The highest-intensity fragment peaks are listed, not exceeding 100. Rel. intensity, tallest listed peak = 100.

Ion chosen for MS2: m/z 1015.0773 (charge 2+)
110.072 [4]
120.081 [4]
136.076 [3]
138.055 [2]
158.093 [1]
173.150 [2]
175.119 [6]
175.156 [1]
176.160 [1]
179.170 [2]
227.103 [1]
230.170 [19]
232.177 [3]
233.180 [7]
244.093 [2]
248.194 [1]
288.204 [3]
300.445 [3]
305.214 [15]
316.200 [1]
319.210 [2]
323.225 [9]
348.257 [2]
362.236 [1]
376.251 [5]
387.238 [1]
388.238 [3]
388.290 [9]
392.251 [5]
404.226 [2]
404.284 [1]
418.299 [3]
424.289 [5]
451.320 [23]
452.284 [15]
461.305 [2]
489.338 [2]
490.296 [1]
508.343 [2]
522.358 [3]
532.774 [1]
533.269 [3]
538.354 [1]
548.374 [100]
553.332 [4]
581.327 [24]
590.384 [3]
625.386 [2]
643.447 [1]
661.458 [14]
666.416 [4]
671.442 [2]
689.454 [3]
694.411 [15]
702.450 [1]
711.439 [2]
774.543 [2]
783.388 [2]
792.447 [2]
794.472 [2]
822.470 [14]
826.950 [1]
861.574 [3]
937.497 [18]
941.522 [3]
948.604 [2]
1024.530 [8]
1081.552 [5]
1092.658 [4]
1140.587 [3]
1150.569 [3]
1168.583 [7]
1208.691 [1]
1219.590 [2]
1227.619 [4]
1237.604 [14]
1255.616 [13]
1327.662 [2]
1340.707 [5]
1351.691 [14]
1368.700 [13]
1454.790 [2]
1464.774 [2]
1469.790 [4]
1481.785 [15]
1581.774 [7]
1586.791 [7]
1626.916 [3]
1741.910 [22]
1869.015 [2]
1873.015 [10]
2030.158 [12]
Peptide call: [+304.2071]-FELQDSGSSLLPK[+304.2071]
Assignment confidence: 0.99
PTMs: a TMTpro tag on the N-terminus and a TMTpro tag on K13
Monoisotopic mass: 2028.1389 Da
Bond coverage: 12 of 12
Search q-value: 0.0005
Protein: von Willebrand factor A domain-containing protein 8 (VWA8, A3KMH1)
Position in protein: 362-374
Organism: Homo sapiens
Measured neutral mass: 2028.140 Da
Assignments: F immonium = 120.081; internal-QD = 244.093; intact tag = 305.214; a1 = 424.289; y1 = 451.320; b1 = 452.284; y2 = 548.374; a2 = 553.332; b2 = 581.327; y3-H2O = 643.447; y3 = 661.458; a3 = 666.416; b3 = 694.411; y4 = 774.543; a4 = 794.472; b4 = 822.470; y5 = 861.574; b5 = 937.497; y6 = 948.604; b6 = 1024.530; b7 = 1081.552; y8 = 1092.658; a8 = 1140.587; b8-H2O = 1150.569; b8 = 1168.583; a9 = 1227.619; b9-H2O = 1237.604; b9 = 1255.616; a10 = 1340.707; b10 = 1368.700; b11 = 1481.785

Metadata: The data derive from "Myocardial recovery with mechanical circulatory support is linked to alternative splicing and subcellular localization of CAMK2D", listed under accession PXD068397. organism=Homo sapiens. The digestion used trypsin. Measured on Q Exactive HF-X. Charge deconvolution was applied to those fragments whose charge was readable.